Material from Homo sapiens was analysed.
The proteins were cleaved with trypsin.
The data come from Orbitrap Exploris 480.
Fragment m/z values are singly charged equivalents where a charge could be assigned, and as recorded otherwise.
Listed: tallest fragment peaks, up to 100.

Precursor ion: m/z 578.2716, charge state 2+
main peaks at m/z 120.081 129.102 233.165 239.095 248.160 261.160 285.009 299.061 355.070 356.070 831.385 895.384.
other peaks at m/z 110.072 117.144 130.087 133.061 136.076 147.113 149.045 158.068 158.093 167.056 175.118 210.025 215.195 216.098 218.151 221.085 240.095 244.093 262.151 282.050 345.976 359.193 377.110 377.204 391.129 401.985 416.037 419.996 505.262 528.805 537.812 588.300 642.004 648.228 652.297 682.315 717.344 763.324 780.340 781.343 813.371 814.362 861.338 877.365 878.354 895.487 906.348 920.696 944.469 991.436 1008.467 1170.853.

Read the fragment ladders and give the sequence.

The precursor m/z of 578.2716 at charge 2+ translates to a neutral mass of 1154.529 Da.

From the C-terminus, the y series, with water plus one proton (19.018) as its origin:
y1 147.113: +128.095 = K
y2 248.160: +101.047 = T
y3 377.204: +129.044 = E
y4 505.262: +128.058 = Q
y5 652.297: +147.035 = M(+15.99)
y6 781.343: +129.046 = E
y7 895.384: +114.041 = N
y8 1008.467: +113.083 = L/I
Delta (MH+ - last y): 147.07 = F

Sequence matched: FLNEM[Oxidation]QETK (theoretical mass 1154.528 Da). Caveat: nothing in these steps tells L from I.

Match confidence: 99%
Identified fragments: imm(F) = 120.08 | y1-H2O+ = 129.10 | y1-NH3+ = 130.09 | y1+ = 147.11 | internal NE-CO = 216.10 | a2+ = 233.17 | internal NE = 244.09 | y2+ = 248.16 | b2+ = 261.16 | y3-H2O+ = 359.19 | y3+ = 377.20 | internal NEM[Oxidation] = 391.13 | y4+ = 505.26 | y5-CH4SO+ = 588.30 | y5+ = 652.30 | y6-CH4SO+ = 717.34 | y6-H2O+ = 763.32 | y6+ = 781.34 | y7-CH4SO+ = 831.39 | y7-H2O+ = 877.37 | y7-NH3+ = 878.35 | y7+ = 895.38 | y8-CH4SO+ = 944.47 | y8+ = 1008.47